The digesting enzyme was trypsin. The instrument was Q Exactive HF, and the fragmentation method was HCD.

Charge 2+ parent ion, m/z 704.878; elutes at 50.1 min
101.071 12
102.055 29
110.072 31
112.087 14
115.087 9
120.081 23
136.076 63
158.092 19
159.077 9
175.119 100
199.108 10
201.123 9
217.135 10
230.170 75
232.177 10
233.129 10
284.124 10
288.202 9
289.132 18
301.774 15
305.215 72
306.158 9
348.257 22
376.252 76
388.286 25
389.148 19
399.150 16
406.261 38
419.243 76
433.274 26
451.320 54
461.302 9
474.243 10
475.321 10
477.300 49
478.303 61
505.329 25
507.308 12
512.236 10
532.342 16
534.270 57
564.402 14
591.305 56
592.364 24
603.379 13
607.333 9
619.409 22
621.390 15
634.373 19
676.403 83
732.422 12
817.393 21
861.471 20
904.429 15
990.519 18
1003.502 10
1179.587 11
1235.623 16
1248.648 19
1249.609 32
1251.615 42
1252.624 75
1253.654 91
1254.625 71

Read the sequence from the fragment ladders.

For precursor m/z 704.878 and charge 2+: neutral mass 1407.741 Da.

y series, reading in from the C-terminus, initial value water plus a proton (19.018):
y1 175.119: +156.101 = R
y2 306.158: +131.039 = M
y3 419.243: +113.085 = L/I
y4 534.270: +115.027 = D
y? 817.393: +283.123 = perhaps P + W (order unknown)
y? 904.429: +87.036 = S
y? 1003.502: +99.073 = V
Subtract the last y ion from the whole peptide (MH+): 405.25 = T with the terminal +304.21

b ladder from the N-terminus, baseline proton = 1.007:
b1 406.261: +405.254 = T with the terminal +304.21
b2 505.329: +99.068 = V
b3 592.364: +87.035 = S
b? 990.519: +398.155 = an unread stretch
End of the b ladder to MH+ - H2O: 400.22 = an unread stretch

That gives (tmtpro)-TVS{283.123}DLMR; these steps do not settle the rest. L stands for leucine or isoleucine, which have the same mass.

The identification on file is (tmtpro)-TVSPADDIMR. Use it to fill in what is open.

Gap 283.123 -> PAD (283.117)
Total: 1407.735 Da calculated, 1407.741 Da from the precursor.

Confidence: very strong, 99%
Peaks accounted for:
| m/z | ion |
|---|---|
| 112.09 | immonium R-NH3 |
| 158.09 | y1-NH3 |
| 175.12 | y1 |
| 284.12 | int(PAD) |
| 289.13 | y2-NH3 |
| 305.22 | intact tag |
| 306.16 | y2 |
| 399.15 | int(PADD) |
| 406.26 | b1 |
| 419.24 | y3 |
| 505.33 | b2 |
| 512.24 | int(PADDI) |
| 534.27 | y4 |
| 592.36 | b3 |
| 817.39 | y7 |
| 904.43 | y8 |
| 990.52 | b7 |
| 1003.50 | y9 |